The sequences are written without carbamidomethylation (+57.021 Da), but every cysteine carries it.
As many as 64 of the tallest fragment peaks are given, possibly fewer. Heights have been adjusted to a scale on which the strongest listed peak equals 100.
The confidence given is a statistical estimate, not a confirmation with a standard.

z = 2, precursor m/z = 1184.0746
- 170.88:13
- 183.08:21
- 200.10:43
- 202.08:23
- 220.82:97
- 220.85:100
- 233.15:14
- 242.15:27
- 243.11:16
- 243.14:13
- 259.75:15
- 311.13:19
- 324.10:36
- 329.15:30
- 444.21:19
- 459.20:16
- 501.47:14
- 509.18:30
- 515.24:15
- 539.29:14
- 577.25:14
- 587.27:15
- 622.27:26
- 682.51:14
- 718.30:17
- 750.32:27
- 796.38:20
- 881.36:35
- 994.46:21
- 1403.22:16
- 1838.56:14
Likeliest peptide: YCGQLQMIQEQISNLEAQIT, 0.90
Modifications: only the fixed ones
Elemental formula: C100H163N27O35S2
Calculated monoisotopic mass: 2366.1246 Da
Precursor error: +4.2 ppm
Cleavages seen: 7 of 19
Source protein: Keratin, type I cytoskeletal 9 (KRT9, P35527)
Position in protein: 405-424
Observed mass: 2366.135 Da
Specificity: one end was not made by the enzyme
Order not shown by the fragments: Y1-C2, G3-Q4, Q9-Q18, I19-T20
Interpreted peaks:
- 170.88:13 unassigned
- 183.08:21 unassigned
- 200.10:43 unassigned
- 202.08:23 unassigned
- 220.82:97 unassigned
- 220.85:100 unassigned
- 233.15:14 y2
- 242.15:27 unassigned
- 243.11:16 unassigned
- 243.14:13 unassigned
- 259.75:15 unassigned
- 311.13:19 int. EAQ-H2O
- 324.10:36 b2
- 329.15:30 int. EAQ
- 444.21:19 int. SNLE
- 459.20:16 int. CGQL
- 501.47:14 unassigned
- 509.18:30 b4
- 515.24:15 unassigned
- 539.29:14 unassigned
- 577.25:14 unassigned
- 587.27:15 unassigned
- 622.27:26 b5
- 682.51:14 unassigned
- 718.30:17 unassigned
- 750.32:27 b6
- 796.38:20 unassigned
- 881.36:35 b7
- 994.46:21 b8
- 1403.22:16 unassigned
- 1838.56:14 unassigned

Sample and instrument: Taxon: Toxoplasma gondii RH. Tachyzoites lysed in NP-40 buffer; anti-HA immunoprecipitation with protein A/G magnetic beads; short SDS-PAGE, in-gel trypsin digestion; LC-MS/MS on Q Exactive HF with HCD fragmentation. Experimental condition: strain: RH TIR1; material: tachyzoites grown in human foreskin fibroblasts; genotype: parental (RHTIR1); treatment: no auxin (IAA); time: 48 h post-infection; extract: anti-HA immunoprecipitate. Proteins were subjected to digestion with trypsin. Instrument: Q Exactive HF (fragmentation by HCD).